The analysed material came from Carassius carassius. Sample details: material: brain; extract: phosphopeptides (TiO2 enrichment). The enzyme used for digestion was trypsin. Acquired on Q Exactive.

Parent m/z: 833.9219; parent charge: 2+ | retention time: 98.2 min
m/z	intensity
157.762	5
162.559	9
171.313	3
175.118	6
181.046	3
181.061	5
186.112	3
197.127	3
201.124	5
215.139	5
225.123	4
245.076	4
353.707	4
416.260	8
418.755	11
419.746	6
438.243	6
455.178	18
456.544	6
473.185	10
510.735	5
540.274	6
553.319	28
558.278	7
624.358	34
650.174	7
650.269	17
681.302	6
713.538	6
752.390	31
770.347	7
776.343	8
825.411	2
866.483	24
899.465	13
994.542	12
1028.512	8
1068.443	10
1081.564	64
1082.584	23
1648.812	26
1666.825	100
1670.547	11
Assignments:
  175.118 y1
  416.260 y3
  553.319 y4
  624.358 y5
  866.483 y7
  994.542 y8
  1081.564 y9
  473.185 b4
  225.123 b2-H2O
  455.178 b4-H2O
  215.139 a2
  825.411 p-NH3(2+)
  1666.825 p
Candidate: ELDDISQEIAHLQR
Reliability: 0.99
Lower-ranked matches: none in contention
Modified residues: none
Chemical formula: C70H115N21O26
Calculated mass: 1665.8322 Da
Error: -1.8 ppm
Backbone bonds with an ion: 8 of 13
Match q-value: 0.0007
Observed mass: 1665.829 Da
Order not fixed by the main ion series: E1-D4, E8-I9, L12-Q13